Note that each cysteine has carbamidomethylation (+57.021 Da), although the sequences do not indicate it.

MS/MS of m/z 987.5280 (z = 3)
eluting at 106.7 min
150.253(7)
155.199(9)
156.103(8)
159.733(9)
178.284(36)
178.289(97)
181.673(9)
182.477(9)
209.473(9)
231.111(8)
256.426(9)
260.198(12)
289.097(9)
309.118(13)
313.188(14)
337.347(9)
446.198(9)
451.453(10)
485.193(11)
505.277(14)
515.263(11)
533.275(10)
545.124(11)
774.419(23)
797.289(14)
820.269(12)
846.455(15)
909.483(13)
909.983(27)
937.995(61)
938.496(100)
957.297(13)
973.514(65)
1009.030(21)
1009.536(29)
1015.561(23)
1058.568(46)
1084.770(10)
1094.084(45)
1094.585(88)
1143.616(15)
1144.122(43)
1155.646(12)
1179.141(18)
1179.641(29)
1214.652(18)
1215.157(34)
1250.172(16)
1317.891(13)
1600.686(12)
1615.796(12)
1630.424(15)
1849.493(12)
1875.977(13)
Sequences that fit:
1. FGVSAAAAVAVAAGPVEAAEEKTEFDVILK: very likely, 90%
Molecular formula: C134H214N32O43
Calculated monoisotopic mass: 2959.5543 Da
Precursor mass error: +2.7 ppm
Matched intensity: 62%
Cleavages seen: 10 of 29
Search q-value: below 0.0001
Source protein: Large ribosomal subunit protein bL12 (rplL, P0A7K4)
Protein positions: 31-60
Organism: Escherichia coli
Observed mass: 2959.562 Da
Stretches of unproven order: F1-A5, A8-V9, P15-I28, L29-K30
Peak labels:
260.20 → y_2
909.48 → y_16²⁺
938.00 → y_17²⁺
973.51 → y_18²⁺
1009.03 → y_19²⁺
1058.57 → y_20²⁺
1094.08 → y_21²⁺
1179.14 → y_23²⁺
1214.65 → y_24²⁺
1250.17 → y_25²⁺
533.28 → b_6
774.42 → b_9
1015.56 → b_12
1143.62 → b_14
846.46 → y_7-NH3
515.26 → b_6-H2O
505.28 → a_6
313.19 → int AAAV
909.98 → y_16²⁺+i
938.50 → y_17²⁺+i
1009.54 → y_19²⁺+i
1094.59 → y_21²⁺+i
1179.64 → y_23²⁺+i
1215.16 → y_24²⁺+i

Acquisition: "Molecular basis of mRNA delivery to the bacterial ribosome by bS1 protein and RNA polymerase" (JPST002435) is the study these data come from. The sample analysed here came from Escherichia coli. Recorded for this sample: fraction: peptide SEC fraction 10. Protein digestion was performed with trypsin. Fragmentation was carried out by HCD, with Orbitrap Fusion Lumos as the instrument.